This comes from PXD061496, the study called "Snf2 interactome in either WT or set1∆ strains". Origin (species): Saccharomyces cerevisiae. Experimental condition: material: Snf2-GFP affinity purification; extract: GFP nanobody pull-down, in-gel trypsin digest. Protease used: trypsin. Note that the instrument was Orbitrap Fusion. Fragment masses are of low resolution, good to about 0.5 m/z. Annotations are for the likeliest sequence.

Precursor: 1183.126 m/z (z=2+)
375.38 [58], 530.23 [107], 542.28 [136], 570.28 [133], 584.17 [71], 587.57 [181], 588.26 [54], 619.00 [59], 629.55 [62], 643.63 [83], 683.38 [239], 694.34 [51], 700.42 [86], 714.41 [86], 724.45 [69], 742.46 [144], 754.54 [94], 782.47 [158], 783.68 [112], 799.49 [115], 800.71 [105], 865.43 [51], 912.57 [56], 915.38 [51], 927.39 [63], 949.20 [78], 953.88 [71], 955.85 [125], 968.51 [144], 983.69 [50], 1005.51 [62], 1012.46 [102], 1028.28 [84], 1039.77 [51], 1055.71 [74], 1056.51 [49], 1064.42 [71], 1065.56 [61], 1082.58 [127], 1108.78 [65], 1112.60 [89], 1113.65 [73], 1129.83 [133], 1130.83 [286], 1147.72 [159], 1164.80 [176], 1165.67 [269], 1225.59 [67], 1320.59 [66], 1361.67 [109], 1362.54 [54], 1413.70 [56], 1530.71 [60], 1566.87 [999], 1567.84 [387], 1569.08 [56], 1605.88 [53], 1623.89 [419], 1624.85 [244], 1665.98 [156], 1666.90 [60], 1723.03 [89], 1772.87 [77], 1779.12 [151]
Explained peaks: -
Likeliest peptide: no peptide assigned